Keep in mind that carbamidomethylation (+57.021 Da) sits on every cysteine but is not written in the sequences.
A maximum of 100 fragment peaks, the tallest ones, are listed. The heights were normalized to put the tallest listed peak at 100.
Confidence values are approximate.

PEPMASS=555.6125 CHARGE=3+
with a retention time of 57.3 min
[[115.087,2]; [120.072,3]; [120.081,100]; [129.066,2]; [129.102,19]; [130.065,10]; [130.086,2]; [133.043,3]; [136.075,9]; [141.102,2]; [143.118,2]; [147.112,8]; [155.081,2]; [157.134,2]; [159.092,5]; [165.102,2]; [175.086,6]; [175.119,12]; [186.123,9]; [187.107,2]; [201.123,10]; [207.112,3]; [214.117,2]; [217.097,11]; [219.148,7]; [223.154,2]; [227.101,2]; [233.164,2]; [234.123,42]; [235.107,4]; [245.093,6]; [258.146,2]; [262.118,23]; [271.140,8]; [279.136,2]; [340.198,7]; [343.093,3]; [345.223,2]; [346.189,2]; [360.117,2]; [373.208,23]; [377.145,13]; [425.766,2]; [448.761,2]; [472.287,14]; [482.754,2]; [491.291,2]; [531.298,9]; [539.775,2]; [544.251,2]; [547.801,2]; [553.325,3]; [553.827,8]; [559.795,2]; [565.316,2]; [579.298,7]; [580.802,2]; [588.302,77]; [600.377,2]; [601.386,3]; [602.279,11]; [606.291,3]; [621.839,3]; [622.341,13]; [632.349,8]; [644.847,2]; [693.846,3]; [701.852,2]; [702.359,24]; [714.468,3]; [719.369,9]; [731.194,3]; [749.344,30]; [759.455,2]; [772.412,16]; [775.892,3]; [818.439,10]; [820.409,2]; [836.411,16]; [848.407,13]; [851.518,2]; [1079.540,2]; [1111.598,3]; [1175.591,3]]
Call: NFDIPK(gg)GM(ox)TGIWR (0.99)
Modified residues: a diglycine remnant of ubiquitin on K6 and oxidation on M8
Calculated monoisotopic mass: 1663.8141 Da
Mass error: +1.0 ppm
Bond coverage: 9 of 12
Source protein: Chloride intracellular channel protein 4 (Clic4, Q9QYB1)
Protein positions: 207-219
Measured neutral mass: 1663.816 Da
Order not shown by the fragments: G7-M8, G10-W12
What each peak is: 120.081 -> imm. F | 588.302 -> y9++ | 234.123 -> a2 | 702.359 -> y11++ | 262.118 -> b2 | 772.412 -> y7-CH4SO | 836.411 -> y7 | 377.145 -> b3 | 175.119 -> y1 | 531.298 -> y4 | 632.349 -> y5 | 579.298 -> y9-H2O++ | 340.198 -> internal-PK(gg) | 245.093 -> b2-NH3 | 159.092 -> imm. W | 693.846 -> y11-NH3++ | 1175.591 -> y9 | 775.892 -> y12++ | 1111.598 -> y9-CH4SO | 544.251 -> internal-PK(gg)GM(ox) | 539.775 -> y8++ | 644.847 -> y10++ | 360.117 -> b3-NH3

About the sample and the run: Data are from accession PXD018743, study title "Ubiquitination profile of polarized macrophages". In terms of species, the sample is from Mus musculus. The study profiles protein ubiquitination in mouse macrophages polarized by different stimuli. Macrophages treated with PBS (control), LPS (pro-inflammatory) or IL-4 (alternative stimulation) were subjected to ubiquitin-remnant (K-ε-GG) peptide enrichment and label-free LC-MS/MS, one run per condition. Cleaved with trypsin. The peptide ions were fragmented by HCD; the mass spectrometer was Q Exactive.